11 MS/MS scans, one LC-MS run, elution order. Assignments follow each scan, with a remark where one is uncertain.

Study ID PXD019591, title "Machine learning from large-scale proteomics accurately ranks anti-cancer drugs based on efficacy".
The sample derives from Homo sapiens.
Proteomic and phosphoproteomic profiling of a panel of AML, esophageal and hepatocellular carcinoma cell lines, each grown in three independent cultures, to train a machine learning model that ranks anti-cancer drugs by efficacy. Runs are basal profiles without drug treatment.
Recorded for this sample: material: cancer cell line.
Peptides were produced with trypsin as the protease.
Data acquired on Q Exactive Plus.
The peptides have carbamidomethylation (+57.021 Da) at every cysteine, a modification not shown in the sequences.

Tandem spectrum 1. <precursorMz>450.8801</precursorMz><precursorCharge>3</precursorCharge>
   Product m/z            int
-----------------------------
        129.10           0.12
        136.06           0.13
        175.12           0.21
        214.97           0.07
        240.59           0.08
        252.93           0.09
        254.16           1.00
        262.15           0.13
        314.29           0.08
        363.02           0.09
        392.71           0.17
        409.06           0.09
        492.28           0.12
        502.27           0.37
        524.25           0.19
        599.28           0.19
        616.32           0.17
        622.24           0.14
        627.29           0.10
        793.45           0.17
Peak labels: 175.12 y1+ | 502.27 y4+ | 616.32 y5+ | 254.16 b2+ | 622.24 b5+ | 599.28 y5-NH3+ | 524.25 b5-H3PO4+
Possible sequences:
1) RPS(ph)SNLNNNVR - more likely than not, 65%
2) RPSS(ph)NLNNNVR - less likely, 35%
Positional isomers that this scan does not fully resolve.
Organism: Homo sapiens
Measured neutral mass: 1349.618 Da

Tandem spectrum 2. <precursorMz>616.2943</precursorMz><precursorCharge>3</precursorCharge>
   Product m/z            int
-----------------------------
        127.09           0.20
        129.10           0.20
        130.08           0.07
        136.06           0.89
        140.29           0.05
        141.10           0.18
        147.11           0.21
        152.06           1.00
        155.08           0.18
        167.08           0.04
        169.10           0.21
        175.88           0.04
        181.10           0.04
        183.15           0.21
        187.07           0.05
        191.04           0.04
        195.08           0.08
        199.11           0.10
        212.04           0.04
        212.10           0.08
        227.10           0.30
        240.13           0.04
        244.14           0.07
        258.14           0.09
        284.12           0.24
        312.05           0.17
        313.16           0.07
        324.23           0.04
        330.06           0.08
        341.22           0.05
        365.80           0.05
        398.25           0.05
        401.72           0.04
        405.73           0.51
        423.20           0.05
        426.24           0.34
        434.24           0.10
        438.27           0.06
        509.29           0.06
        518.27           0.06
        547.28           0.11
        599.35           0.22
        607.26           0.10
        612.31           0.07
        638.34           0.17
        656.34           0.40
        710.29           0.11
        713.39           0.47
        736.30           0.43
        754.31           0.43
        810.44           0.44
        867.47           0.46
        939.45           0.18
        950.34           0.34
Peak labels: 147.11 y1+ | 599.35 y5+ | 713.39 y7+ | 810.44 y8+ | 405.73 y8++ | 867.47 y9+ | 434.24 y9++ | 547.28 y11++ | 244.14 b2+ | 754.31 b6+ | 129.10 y1-H2O+ | 130.08 y1-NH3+ | 258.14 y2-NH3+ | 313.16 b3-H3PO4+ | 426.24 b4-H3PO4+ | 607.26 b5-H2O+ | 656.34 b6-H3PO4+ | 736.30 b6-H2O+ | 939.45 b9-H3PO4+ | 127.09 int. GP-CO | 155.08 int. GP | 187.07 int. EG | 199.11 int. EP-CO | 212.10 int. PN | 227.10 int. EP | 284.12 int. PEG
Possible sequences:
1) RSS(ph)ITEPEGPGGPNIQK - more likely than not, 80%
2) RS(ph)SITEPEGPGGPNIQK - less likely, 15%
Positional isomers that this scan does not fully resolve.
Organism: Homo sapiens
Measured neutral mass: 1845.861 Da

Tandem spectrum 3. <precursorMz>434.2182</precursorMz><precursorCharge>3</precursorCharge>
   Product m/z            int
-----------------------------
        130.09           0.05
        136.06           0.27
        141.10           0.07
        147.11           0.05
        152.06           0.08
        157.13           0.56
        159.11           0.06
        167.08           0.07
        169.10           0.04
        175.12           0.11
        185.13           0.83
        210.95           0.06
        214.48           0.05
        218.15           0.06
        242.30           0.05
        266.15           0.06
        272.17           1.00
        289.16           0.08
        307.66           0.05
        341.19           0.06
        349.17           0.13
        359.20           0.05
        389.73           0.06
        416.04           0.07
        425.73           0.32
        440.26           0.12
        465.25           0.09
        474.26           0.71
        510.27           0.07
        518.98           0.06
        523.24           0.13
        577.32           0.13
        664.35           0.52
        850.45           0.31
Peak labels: 175.12 y1+ | 272.17 y2+ | 523.24 y9++ | 349.17 y9+++ | 185.13 b2+ | 341.19 y3-H3PO4+ | 440.26 y4-H3PO4+ | 577.32 y5-H3PO4+ | 289.16 y5-H3PO4++ | 664.35 y6-H3PO4+ | 850.45 y8-H3PO4+ | 425.73 y8-H3PO4++ | 474.26 y9-H3PO4++ | 157.13 a2+ | 141.10 int. AP-CO | 169.10 int. AP
Possible sequences:
1) LAAPSVSHVS(ph)PR - almost certain, 99%
Calculated monoisotopic mass: 1299.6337 Da
Organism: Homo sapiens
Measured neutral mass: 1299.633 Da
Order taken from the database: L1-A2, P4-S10

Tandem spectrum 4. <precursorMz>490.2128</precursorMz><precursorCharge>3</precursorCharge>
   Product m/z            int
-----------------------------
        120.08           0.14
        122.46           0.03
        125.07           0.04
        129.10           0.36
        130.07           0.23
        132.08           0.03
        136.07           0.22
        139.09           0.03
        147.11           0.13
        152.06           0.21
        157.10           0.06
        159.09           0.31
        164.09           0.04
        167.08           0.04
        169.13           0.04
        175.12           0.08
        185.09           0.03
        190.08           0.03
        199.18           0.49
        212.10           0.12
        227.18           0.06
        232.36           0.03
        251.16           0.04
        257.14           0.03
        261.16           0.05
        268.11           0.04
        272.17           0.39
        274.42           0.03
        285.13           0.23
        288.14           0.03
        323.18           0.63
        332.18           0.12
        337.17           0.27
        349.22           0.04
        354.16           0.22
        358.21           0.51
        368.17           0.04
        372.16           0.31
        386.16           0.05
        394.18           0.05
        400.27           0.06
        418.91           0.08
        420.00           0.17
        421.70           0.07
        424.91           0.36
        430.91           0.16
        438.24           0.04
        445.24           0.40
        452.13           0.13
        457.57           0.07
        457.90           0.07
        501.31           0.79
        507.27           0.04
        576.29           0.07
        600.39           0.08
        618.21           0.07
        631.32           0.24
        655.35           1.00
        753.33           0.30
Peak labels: 147.11 y1+ | 261.16 y2+ | 358.21 y3+ | 445.24 y4+ | 631.32 y5+ | 285.13 b2+ | 452.13 b3+ | 129.10 y1-H2O+ | 354.16 b3-H3PO4+ | 618.21 b5-H2O+ | 257.14 a2+ | 120.08 imm. F | 159.09 imm. W
Possible sequences:
1) FHS(ph)PSTTWSPNK - more likely than not, 75%
2) FHSPS(ph)TTWSPNK - less likely, 10%
3) FHSPST(ph)TWSPNK - less likely, 5%
Positional isomers that this scan does not fully resolve.
Organism: Homo sapiens
Measured neutral mass: 1467.617 Da

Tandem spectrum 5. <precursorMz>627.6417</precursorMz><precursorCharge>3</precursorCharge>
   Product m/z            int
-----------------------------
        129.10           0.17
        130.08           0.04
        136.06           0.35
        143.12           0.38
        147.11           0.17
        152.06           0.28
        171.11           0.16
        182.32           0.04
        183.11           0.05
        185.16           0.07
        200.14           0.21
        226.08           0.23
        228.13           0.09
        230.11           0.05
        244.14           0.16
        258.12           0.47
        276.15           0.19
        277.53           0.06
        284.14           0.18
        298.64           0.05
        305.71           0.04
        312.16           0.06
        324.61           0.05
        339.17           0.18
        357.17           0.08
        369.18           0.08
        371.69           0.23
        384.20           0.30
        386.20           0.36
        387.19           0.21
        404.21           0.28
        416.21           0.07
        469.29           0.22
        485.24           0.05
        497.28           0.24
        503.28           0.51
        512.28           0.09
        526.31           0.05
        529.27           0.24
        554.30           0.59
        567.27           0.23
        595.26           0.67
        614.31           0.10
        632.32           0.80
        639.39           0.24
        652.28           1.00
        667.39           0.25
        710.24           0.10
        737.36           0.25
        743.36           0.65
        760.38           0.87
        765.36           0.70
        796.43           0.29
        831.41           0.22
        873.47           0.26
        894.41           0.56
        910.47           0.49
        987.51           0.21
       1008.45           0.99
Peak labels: 147.11 y1+ | 276.15 y2+ | 404.21 y3+ | 503.28 y4+ | 632.32 y5+ | 760.38 y6+ | 873.47 y7+ | 987.51 y8+ | 244.14 b2+ | 595.26 b5+ | 652.28 b6+ | 765.36 b7+ | 894.41 b8+ | 1008.45 b9+ | 129.10 y1-H2O+ | 130.08 y1-NH3+ | 386.20 y3-H2O+ | 387.19 y3-NH3+ | 614.31 y5-H2O+ | 743.36 y6-NH3+ | 371.69 y6-H2O++ | 384.20 b4-H3PO4+ | 497.28 b5-H3PO4+ | 554.30 b6-H3PO4+ | 667.39 b7-H3PO4+ | 796.43 b8-H3PO4+ | 910.47 b9-H3PO4+ | 512.28 b10-H3PO4++ | 567.27 a5+ | 737.36 a7+ | 143.12 int. IG-CO | 171.11 int. IG | 200.14 int. NI-CO | 228.13 int. NI | 485.24 int. ENIQ
Possible sequences:
1) RSS(ph)AIGIENIQEVQEK - highly likely, 85%
2) RS(ph)SAIGIENIQEVQEK - less likely, 10%
Positional isomers that this scan does not fully resolve.
Calculated monoisotopic mass: 1879.9041 Da
Organism: Homo sapiens
Measured neutral mass: 1879.903 Da
Order taken from the database: R1-S2, S3-I5

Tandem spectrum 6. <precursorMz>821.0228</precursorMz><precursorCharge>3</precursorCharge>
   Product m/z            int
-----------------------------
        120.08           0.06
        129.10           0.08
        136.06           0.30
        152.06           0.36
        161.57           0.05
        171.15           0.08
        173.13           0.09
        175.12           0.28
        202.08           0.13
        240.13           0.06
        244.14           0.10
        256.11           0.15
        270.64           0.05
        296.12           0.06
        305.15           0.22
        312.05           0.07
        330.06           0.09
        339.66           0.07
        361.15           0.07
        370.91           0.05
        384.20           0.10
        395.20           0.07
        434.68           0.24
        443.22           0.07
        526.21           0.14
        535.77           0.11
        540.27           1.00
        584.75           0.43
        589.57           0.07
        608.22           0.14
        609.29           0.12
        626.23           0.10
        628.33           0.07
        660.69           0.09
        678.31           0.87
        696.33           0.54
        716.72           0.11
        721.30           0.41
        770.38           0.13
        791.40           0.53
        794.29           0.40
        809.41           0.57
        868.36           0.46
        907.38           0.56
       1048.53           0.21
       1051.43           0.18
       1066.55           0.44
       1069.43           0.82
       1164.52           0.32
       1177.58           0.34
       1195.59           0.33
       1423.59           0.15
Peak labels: 175.12 y1+ | 443.22 y3+ | 540.27 y4+ | 270.64 y4++ | 794.29 y6+ | 907.38 y7+ | 1164.52 y10+ | 244.14 b2+ | 626.23 b6+ | 868.36 b8+ | 434.68 b8++ | 1069.43 b10+ | 584.75 b11++ | 721.30 b14++ | 609.29 y5-H3PO4+ | 305.15 y5-H3PO4++ | 696.33 y6-H3PO4+ | 809.41 y7-H3PO4+ | 1066.55 y10-H3PO4+ | 1195.59 y11-H3PO4+ | 384.20 b4-H3PO4+ | 608.22 b6-H2O+ | 361.15 b7-H2O++ | 770.38 b8-H3PO4+ | 1051.43 b10-H2O+ | 526.21 b10-H2O++ | 535.77 b11-H3PO4++ | 1423.59 b14-H2O+ | 202.08 int. SN
Possible sequences:
1) RSS(ph)AGSLESNVEGSIISS(ph)PHMR - more likely than not, 65%
2) RS(ph)SAGSLESNVEGSIISS(ph)PHMR - less likely, 20%
3) RSSAGS(ph)LESNVEGSIISS(ph)PHMR - less likely, 10%
Positional isomers that this scan does not fully resolve.
Organism: Homo sapiens
Measured neutral mass: 2460.047 Da

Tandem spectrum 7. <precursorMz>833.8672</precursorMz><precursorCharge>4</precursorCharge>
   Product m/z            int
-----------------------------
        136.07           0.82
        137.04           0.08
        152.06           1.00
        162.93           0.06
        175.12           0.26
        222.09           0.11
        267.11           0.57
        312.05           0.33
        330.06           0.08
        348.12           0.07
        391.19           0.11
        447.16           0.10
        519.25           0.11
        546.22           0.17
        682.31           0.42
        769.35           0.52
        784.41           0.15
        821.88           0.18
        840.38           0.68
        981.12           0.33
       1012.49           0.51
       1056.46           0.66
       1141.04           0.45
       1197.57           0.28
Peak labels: 175.12 y1+ | 391.19 y3+ | 519.25 y4+ | 682.31 y5+ | 769.35 y6+ | 840.38 y7+ | 1056.46 y9+ | 1012.49 y18++ | 267.11 a2+
Possible sequences:
1) MYS(ph)FDDVLEEGKRPPTMTVSEASYQSER - about even, 60%
2) MY(ph)SFDDVLEEGKRPPTMTVSEASYQSER - less likely, 30%
Positional isomers that this scan does not fully resolve.
Organism: Homo sapiens
Measured neutral mass: 3331.440 Da

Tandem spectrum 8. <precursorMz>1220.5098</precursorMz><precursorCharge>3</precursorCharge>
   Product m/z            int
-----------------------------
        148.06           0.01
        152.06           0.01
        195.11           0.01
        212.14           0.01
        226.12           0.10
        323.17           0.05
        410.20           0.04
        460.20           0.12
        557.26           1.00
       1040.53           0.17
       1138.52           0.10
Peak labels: no ion series assigned
Possible sequences: none found
Measured neutral mass: 3658.508 Da

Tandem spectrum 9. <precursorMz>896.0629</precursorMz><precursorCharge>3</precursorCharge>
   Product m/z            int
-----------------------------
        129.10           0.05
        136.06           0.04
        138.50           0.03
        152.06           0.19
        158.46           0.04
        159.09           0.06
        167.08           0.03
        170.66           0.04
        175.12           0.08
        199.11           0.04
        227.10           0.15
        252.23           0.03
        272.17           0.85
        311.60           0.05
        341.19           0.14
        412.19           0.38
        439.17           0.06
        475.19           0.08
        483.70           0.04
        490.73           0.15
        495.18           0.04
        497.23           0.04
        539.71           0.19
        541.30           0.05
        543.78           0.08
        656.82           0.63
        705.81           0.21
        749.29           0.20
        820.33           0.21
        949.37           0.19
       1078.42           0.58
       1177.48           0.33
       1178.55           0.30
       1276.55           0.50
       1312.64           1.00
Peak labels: 175.12 y1+ | 272.17 y2+ | 439.17 y3+ | 705.81 y11++ | 749.29 b7+ | 820.33 b8+ | 949.37 b9+ | 475.19 b9++ | 1078.42 b10+ | 539.71 b10++ | 1177.48 b11+ | 1276.55 b12+ | 341.19 y3-H3PO4+ | 543.78 y9-H3PO4++ | 1312.64 y11-H3PO4+ | 656.82 y11-H3PO4++ | 412.19 b4-H3PO4+ | 490.73 b10-H3PO4++ | 199.11 int. PE-CO | 227.10 int. PE | 159.09 imm. W
Possible sequences:
1) DRAS(ph)PAAAEEVVPEWASCLKS(ph)PR - almost certain, 99%
Calculated monoisotopic mass: 2685.1659 Da
Organism: Homo sapiens
Measured neutral mass: 2685.167 Da
Order taken from the database: D1-A7, P13-K20

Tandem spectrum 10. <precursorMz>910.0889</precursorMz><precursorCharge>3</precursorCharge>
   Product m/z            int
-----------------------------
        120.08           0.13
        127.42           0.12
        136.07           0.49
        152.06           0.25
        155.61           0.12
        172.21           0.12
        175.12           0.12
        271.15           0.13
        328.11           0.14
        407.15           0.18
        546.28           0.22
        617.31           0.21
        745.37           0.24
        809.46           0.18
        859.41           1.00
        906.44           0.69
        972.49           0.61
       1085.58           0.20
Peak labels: 175.12 y1+ | 546.28 y4+ | 617.31 y5+ | 745.37 y6+ | 859.41 y7+ | 972.49 y8+ | 1085.58 y9+ | 271.15 b2+ | 906.44 b7+ | 120.08 imm. F
Possible sequences:
1) RNS(ph)LIELPDDYSCLLNQASHFR - highly likely, 90%
Calculated monoisotopic mass: 2727.2476 Da
Organism: Homo sapiens
Measured neutral mass: 2727.245 Da
Order taken from the database: R1-N2, S3-L7, P8-C13, S19-F21

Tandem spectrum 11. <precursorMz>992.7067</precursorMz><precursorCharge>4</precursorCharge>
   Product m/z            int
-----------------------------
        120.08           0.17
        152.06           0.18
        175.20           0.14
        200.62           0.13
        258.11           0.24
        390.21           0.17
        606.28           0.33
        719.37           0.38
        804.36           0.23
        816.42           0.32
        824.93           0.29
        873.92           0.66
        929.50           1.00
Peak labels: 390.21 y4+ | 606.28 y6+ | 719.37 y7+ | 929.50 y9+ | 873.92 y16++ | 804.36 b8+ | 824.93 y16-H3PO4++ | 258.11 int. QE | 120.08 imm. F
Possible sequences:
1) LGDNGEAFFVQETDNDQEVIPMHLATS(ph)PILSEGASR - about even, 50%
2) LGDNGEAFFVQETDNDQEVIPMHLAT(ph)SPILSEGASR - less likely, 5%
Positional isomers that this scan does not fully resolve.
Measured neutral mass: 3966.798 Da